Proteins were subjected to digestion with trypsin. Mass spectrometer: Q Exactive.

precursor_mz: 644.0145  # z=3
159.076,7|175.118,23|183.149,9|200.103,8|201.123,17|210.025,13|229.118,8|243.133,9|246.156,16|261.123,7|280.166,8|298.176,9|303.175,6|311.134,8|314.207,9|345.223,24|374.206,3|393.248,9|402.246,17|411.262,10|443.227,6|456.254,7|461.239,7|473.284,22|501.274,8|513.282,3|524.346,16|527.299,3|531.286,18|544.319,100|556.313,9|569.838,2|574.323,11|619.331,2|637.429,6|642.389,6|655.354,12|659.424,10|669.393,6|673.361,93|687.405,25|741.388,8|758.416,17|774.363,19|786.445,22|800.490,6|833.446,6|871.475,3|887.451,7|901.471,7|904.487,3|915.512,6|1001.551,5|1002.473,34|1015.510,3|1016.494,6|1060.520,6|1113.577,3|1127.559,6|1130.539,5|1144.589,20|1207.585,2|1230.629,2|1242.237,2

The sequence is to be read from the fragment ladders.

The precursor appears at m/z 644.0145 with charge 3+; its neutral mass is 1929.022 Da.

Here is the y series, read from the C-terminus and starting from water plus a proton (19.018):
y1 175.118: +156.100 = R
y2 246.156: +71.038 = A
y3 345.223: +99.067 = V
y4 473.284: +128.061 = Q
y5 544.319: +71.035 = A
y6 673.361: +129.042 = E
y7 786.445: +113.084 = L/I
y8 901.471: +115.026 = D
y9 1015.510: +114.039 = N
y10 1130.539: +115.029 = D
Delta (MH+ - last y): 799.49 = an unread stretch

b-ion ladder, read starting at the N-terminus, from a single proton (1.007):
b2 261.123: +260.116 = possibly L/I + M(+15.99), or P + Y
b3 374.206: +113.083 = L/I
b4 461.239: +87.033 = S
b5 574.323: +113.084 = L/I
b6 687.405: +113.082 = L/I
b7 800.490: +113.085 = L/I
b8 915.512: +115.022 = D
b10 1144.589: +229.077 = possibly D + N

Reading, N- to C-terminus: {260.116}LSLLLDNDLEAQVAR (unresolved stretches are given as masses). I and L are not distinguished.

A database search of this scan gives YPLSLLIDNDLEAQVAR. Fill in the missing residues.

Gap 260.116 -> YP (260.116)
Whole peptide: calculated 1929.021 Da, measured 1929.022.

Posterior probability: 99%
Ion assignments:
  175.118 y1
  200.103 internal AQ
  201.123 internal LS
  229.118 internal ID
  243.133 internal LE
  246.156 y2
  261.123 b2
  280.166 internal PLS-H2O
  298.176 internal PLS
  314.207 internal LSL
  345.223 y3
  374.206 b3
  411.262 internal PLSL
  443.227 b4-H2O
  456.254 y4-NH3
  461.239 b4
  473.284 y4
  524.346 internal PLSLL
  544.319 y5
  556.313 b5-H2O
  574.323 b5
  637.429 internal PLSLLI
  655.354 y6-H2O
  669.393 b6-H2O
  673.361 y6
  687.405 b6
  786.445 y7
  800.490 b7
  901.471 y8
  915.512 b8
  1015.510 y9
  1127.559 b10-NH3
  1130.539 y10
  1144.589 b10